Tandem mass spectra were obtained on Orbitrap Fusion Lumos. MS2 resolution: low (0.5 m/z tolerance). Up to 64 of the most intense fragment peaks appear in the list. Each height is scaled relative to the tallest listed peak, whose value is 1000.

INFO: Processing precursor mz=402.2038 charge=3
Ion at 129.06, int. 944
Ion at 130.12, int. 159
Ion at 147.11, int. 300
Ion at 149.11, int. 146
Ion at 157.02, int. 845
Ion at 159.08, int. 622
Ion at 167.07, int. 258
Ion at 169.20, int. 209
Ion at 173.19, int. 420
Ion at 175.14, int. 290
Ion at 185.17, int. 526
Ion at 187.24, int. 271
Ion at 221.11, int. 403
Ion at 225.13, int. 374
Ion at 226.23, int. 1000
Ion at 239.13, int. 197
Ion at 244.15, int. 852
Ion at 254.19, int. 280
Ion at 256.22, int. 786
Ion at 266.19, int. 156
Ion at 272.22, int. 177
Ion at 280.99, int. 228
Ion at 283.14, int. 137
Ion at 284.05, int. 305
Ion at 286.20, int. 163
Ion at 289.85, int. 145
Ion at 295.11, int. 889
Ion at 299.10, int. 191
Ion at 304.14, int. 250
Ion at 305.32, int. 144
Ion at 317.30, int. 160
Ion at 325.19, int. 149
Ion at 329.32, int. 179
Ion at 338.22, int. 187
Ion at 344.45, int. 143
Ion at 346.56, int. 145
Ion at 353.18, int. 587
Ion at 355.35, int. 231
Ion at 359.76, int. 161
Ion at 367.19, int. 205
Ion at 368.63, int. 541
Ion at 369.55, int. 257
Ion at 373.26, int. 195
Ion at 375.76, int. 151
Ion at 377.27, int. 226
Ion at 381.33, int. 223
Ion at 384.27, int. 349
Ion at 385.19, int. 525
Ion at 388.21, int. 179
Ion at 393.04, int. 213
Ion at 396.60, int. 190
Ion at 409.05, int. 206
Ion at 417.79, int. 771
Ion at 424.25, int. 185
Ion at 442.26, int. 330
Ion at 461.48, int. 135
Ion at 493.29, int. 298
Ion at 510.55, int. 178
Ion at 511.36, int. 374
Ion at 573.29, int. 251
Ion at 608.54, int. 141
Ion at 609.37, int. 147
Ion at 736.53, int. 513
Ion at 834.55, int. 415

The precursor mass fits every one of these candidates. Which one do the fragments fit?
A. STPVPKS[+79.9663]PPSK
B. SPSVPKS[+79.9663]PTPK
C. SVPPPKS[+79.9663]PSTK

Best fit: B

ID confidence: probable
Competing matches: SPSVPKSPT[+79.9663]PK - outside chance
Annotation for the leading candidate:
ion	m/z
y1 +K	147.11
y2 +P	244.15
y3²⁺ +T	173.19
y4 +P	442.26
y5 +S[+79.9663]	609.37
y7 +PK	834.55
y7²⁺	417.79
b2 +SP	185.17
b3 +S	272.22
y1-H2O	129.06
y4-H2O	424.25
y5-H3PO4²⁺	256.22
b2-H2O	167.07
b4-H2O	353.18
b6-H2O²⁺	289.85
a2	157.02
b7-H2O²⁺ or y10³⁺	373.26